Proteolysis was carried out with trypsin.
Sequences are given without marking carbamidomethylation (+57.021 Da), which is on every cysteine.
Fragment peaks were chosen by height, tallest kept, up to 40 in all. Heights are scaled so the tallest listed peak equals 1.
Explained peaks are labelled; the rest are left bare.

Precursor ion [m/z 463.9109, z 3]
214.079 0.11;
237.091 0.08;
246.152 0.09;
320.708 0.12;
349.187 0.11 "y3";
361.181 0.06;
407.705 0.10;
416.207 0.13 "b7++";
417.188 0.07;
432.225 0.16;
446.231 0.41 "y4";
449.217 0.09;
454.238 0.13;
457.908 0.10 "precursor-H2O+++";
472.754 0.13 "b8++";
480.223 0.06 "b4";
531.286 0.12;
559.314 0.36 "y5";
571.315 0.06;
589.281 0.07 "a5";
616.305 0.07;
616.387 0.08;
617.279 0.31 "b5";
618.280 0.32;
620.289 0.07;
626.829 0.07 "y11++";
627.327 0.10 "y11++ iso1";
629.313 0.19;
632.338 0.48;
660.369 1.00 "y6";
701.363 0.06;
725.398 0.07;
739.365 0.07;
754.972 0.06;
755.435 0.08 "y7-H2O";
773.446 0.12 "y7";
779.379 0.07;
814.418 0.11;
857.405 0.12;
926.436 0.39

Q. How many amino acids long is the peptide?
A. Residue count: 12.

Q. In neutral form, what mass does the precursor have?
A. By the relation M = (m/z − 1.00728) × 3, M is 1388.711 Da.

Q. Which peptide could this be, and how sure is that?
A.
#1 HNIDHITIPSSR (confidence 99%)

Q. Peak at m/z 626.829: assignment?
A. The ion at m/z 626.829 is y11++, corresponding to the last 11 residues (NIDHITIPSSR), charge 2+.

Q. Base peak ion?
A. The signal at m/z 660.369 corresponds to y6, namely the last 6 residues (TIPSSR), charge 1+.

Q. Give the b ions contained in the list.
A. b4, b5, b7 and b8.

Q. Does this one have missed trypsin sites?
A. No missed cleavages.